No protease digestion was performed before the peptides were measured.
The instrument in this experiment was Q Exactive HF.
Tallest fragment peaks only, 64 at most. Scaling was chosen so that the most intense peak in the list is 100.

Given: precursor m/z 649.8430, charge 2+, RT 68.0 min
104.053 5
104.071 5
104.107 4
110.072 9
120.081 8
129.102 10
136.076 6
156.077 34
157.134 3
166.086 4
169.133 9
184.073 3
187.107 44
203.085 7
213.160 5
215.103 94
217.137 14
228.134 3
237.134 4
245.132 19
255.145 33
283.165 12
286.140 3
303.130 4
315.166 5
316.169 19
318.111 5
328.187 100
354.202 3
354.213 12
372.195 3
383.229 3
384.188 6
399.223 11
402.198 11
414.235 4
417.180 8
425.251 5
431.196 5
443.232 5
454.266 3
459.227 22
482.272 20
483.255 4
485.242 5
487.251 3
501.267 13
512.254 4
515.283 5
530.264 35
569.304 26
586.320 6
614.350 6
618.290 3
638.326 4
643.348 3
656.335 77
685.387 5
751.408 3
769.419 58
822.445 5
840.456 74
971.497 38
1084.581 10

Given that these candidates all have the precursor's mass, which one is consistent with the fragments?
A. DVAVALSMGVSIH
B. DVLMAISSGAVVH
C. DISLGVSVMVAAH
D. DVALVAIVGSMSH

Selected: B, DVLMAISSGAVVH. Counting the matched b and y ions gives 4 for A, 16 for B, 1 for C and 5 for D.

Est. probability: 99%
Annotation:
  328.19 b3
  215.10 b2
  656.34 y7
  840.46 y9
  769.42 y8
  187.11 a2
  971.50 y10
  530.26 b5
  156.08 y1
  255.15 y2
  569.30 y6
  459.23 b4
  482.27 y5
  245.13 int LM
  316.17 int LMA
  217.14 int LM-CO
  354.21 y3
  1084.58 y11
  110.07 imm H
  203.09 int MA
  315.17 int SGAV
  822.45 y9-H2O
  213.16 int VL
  104.05 imm M
  425.25 y4
  303.13 int SSGA
  512.25 b5-H2O
  638.33 y7-H2O
  237.13 y2-H2O
  751.41 y8-H2O
  643.35 b6
  228.13 int GAV